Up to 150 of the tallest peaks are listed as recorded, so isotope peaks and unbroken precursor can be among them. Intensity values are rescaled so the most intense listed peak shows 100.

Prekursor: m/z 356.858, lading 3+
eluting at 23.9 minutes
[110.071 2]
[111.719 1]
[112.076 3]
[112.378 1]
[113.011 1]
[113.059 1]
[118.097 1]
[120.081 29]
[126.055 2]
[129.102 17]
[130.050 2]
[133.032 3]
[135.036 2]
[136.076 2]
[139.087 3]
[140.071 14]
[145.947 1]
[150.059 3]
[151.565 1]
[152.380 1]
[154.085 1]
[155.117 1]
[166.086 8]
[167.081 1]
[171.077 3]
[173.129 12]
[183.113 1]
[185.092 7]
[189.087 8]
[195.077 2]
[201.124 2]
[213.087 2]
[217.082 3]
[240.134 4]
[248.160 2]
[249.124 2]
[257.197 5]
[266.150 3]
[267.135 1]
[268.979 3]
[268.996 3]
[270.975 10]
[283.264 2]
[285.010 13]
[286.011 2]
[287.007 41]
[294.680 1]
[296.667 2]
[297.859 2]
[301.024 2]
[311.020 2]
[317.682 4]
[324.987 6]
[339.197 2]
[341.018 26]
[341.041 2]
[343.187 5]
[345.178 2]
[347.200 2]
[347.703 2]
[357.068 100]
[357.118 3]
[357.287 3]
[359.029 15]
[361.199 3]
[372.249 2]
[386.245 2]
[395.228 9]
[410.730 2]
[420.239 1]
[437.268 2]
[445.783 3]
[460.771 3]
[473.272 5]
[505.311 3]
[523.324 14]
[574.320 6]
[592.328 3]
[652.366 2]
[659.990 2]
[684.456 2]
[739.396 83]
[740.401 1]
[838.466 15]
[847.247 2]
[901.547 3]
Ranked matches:
1. ETVSEKKTF, probability 99%
Modified residues: none | Chemical formula: C47H77N11O17 | Intensity explained: 32% | Protein's organism: Homo sapiens | Residues the ladder does not order: E1-T2
Assigned peaks: Imm-F (120.08), y1 (166.09), b2-H2O (213.09), y2-H2O (249.12), y2 (267.14), y5-H2O++ (317.68), int. SEK (345.18), y6-H2O++ (361.20), y3 (395.23), y7-H2O++ (410.73), int. SEKK (473.27), y4-H2O (505.31), y4 (523.32), y5 (652.37), y6 (739.40), y6 isotope (740.40), y7 (838.47)

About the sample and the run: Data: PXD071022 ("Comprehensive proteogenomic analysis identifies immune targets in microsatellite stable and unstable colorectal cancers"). The sample originates from Homo sapiens. Conditions of this sample: material: primary tumor tissue (large intestine); clinical group: colorectal adenocarcinoma; extract: HLA class I peptides (W6/32 immunoprecipitation). Undigested sample; no protease applied. Spectra from Orbitrap Ascend.